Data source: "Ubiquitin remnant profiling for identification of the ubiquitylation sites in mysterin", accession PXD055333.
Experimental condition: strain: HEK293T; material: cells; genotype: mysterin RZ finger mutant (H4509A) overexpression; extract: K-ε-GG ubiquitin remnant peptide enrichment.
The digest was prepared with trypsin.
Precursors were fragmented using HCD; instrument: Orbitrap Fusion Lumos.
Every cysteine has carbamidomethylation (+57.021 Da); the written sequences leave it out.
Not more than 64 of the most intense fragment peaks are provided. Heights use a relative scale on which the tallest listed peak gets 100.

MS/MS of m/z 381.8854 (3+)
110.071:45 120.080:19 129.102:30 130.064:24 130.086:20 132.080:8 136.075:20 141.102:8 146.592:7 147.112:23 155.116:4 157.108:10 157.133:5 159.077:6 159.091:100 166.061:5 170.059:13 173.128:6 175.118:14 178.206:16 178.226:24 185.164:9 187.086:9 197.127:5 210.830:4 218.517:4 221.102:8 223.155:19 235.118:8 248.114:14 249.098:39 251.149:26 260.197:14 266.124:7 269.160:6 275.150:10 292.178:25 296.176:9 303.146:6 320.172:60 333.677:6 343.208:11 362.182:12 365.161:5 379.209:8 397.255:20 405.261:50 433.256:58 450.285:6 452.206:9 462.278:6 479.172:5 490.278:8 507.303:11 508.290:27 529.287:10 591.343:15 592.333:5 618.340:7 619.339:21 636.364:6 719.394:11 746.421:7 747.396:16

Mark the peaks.
y1	147.112
y2	260.197
y3	397.255
b2	320.172
b3	433.256
b4	619.339
b5	747.396
y1-18	129.102
y1-17	130.086
y4-18	507.303
y4-17	508.290
b2-17	303.146
a2	292.178
a3	405.261
a4	591.343
a5	719.394
internal HL-28	223.155
internal HL	251.149
internal QH	266.124
internal QHL	379.209
internal WQH	452.206
immonium H	110.071
immonium Y	136.075
immonium W	159.091

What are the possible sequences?
RYLWQHLK
Confidence: confident

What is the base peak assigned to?
m/z 159.091 corresponds to immonium W, i.e. the immonium ion of tryptophan.

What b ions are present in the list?
b2, b3, b4 and b5.

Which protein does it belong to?
E3 ubiquitin-protein ligase RNF213 (RNF213, Q63HN8), residues 588 to 595.